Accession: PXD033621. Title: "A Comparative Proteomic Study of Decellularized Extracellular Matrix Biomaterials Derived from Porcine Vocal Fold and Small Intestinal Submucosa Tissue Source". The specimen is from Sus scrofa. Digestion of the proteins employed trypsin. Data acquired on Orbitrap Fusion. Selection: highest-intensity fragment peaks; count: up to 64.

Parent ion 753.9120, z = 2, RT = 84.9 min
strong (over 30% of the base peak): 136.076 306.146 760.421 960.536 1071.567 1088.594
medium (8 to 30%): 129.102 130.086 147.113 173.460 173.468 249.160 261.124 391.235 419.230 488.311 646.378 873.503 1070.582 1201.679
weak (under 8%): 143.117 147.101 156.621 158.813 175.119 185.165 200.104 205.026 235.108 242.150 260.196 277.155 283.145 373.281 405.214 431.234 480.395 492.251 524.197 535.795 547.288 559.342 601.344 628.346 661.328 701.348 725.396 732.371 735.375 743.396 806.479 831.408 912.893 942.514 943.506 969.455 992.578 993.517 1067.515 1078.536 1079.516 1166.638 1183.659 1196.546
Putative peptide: AAYLQSLNSADLLK
Probability correct: 99%
Modifications: none | Chemical formula: C67H111N17O22 | Matched intensity: 78% | Cleavages seen: 11 of 13 | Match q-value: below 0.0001 | Precursor neutral mass: 1505.809 Da | Order not shown by the fragments: A1-Y3
Peak annotations: 960.536 (y9), 306.146 (b3), 136.076 (Y immonium), 1088.594 (y10), 1071.567 (y10-NH3), 760.421 (y7), 873.503 (y8), 1201.679 (y11), 249.160 (internal-YL-CO), 419.230 (b4), 646.378 (y6), 147.113 (y1), 1070.582 (y10-H2O), 391.235 (a4), 129.102 (y1-H2O), 488.311 (y4), 130.086 (y1-NH3), 535.795 (y10-H2O++), 277.155 (internal-YL), 373.281 (y3), 242.150 (internal-LQ), 260.196 (y2), 943.506 (y9-NH3), 405.214 (internal-YLQ), 235.108 (internal-AY), 743.396 (y7-NH3), 1183.659 (y11-H2O), 547.288 (b5), 559.342 (y5), 601.344 (y11++)